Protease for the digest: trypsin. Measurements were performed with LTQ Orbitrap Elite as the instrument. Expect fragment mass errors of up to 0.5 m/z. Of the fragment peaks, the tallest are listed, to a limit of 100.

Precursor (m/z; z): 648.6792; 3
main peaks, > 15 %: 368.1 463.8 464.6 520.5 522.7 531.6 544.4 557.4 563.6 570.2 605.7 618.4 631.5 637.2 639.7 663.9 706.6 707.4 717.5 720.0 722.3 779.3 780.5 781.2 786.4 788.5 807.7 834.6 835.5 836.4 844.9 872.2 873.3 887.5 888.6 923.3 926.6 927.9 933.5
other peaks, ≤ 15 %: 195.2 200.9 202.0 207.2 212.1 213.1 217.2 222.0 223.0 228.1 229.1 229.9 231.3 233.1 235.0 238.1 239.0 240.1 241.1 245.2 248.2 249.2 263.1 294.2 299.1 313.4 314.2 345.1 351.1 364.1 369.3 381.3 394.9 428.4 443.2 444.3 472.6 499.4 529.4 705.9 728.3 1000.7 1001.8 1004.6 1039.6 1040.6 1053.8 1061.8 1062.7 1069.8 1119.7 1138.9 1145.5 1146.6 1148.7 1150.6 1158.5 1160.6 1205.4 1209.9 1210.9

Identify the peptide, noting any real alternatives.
{"QQQFNVQALVAVGDHASK[Label:2H(4)]": "confident, 99%"}

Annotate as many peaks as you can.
{"y2": 238.1, "b2-17": 240.1, "y8(2+) or y12-18(3+)": 394.9, "b9-18(2+)": 520.5, "b9(2+)": 529.4, "y5-17": 544.4, "y16(3+)": 563.6, "y6": 618.4, "b12(2+)": 663.9, "y7": 717.5, "b6-17": 728.3, "y15(2+)": 780.5, "y8": 788.5, "y16(2+)": 844.9, "y9": 887.5, "b8-18": 926.6, "y10": 1000.7, "b9-18": 1039.6}